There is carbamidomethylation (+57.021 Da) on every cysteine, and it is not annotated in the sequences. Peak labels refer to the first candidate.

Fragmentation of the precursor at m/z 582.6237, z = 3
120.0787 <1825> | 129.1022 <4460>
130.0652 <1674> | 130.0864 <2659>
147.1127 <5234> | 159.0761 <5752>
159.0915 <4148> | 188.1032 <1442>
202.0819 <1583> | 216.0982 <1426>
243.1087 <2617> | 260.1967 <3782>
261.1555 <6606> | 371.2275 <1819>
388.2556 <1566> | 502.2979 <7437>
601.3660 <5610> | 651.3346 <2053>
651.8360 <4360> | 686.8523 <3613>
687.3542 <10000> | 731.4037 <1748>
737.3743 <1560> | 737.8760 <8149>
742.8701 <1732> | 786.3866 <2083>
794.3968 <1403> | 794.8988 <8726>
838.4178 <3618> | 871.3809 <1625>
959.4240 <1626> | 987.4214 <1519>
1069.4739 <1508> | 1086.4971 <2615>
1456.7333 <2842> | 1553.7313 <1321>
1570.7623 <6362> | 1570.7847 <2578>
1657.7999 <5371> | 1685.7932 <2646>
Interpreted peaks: y1 = 147.1127; y2 = 260.1967; y3 = 388.2556; y4 = 502.2979; y5 = 601.3660; y10 2+ = 651.3346; y11 2+ = 686.8523; y12 2+ = 737.3743; y13 2+ = 794.3968; b2 = 159.0761; b9 = 959.4240; y1-H2O = 129.1022; y1-NH3 = 130.0864; y3-NH3 = 371.2275; y13-NH3 = 1570.7623; y14-NH3 = 1657.7999; internal-NT-CO = 188.1032; internal-SN = 202.0819; internal-NT = 216.0982; internal-NQ = 243.1087; W immonium = 159.0915
What it could be:
- ASNTAERDNWVNQLK: firm, 99%
Modifications: none
Error: +0.0 ppm
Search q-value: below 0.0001
Organism: Sordaria macrospora
Neutral mass: 1744.849 Da

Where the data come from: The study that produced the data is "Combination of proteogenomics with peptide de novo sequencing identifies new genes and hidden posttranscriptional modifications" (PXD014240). The sample analysed here came from Sordaria macrospora. Sample conditions: strain: R19027 (wild type); genotype: wild type; genome: PRJNA391581; material: mycelium; time: 7 days; medium: BMM liquid medium; method: trypsin digestion, pH 8. Digestion enzyme: trypsin.